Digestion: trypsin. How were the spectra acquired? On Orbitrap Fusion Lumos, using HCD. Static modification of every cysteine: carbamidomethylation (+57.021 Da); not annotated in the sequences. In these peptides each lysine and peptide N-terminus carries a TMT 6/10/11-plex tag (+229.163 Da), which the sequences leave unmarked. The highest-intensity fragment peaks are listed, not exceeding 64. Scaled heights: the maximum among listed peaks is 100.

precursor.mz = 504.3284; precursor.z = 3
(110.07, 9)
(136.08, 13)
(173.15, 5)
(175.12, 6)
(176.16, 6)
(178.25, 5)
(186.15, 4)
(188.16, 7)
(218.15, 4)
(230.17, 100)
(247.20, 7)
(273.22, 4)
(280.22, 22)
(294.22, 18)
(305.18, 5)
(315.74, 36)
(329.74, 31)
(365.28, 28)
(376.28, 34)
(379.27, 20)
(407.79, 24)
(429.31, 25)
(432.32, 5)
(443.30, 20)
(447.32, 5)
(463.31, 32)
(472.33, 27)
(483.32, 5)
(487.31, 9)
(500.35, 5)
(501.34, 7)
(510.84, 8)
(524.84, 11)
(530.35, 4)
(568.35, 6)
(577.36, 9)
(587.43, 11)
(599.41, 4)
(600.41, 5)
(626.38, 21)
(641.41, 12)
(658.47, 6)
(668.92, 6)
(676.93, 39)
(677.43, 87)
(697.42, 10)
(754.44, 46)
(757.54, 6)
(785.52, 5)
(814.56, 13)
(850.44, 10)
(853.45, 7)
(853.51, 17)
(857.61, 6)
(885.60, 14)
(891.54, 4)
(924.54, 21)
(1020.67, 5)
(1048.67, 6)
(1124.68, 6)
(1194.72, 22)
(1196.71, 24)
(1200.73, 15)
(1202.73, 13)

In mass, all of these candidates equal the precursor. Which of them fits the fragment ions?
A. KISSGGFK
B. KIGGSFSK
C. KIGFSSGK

Selected: B, KIGGSFSK. Matched b and y fragment ions: 5 for A, 14 for B and 8 for C.

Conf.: high, 90%
Fragment annotation: 376.28 (y1) | 463.31 (y2) | 697.42 (y4) | 754.44 (y5) | 924.54 (y7) | 587.43 (b1) | 294.22 (b1^2+) | 757.54 (b3) | 379.27 (b3^2+) | 814.56 (b4) | 407.79 (b4^2+) | 1048.67 (b6) | 524.84 (b6^2+) | 568.35 (b7^2+) | 1020.67 (a6) | 230.17 (cleaved tag)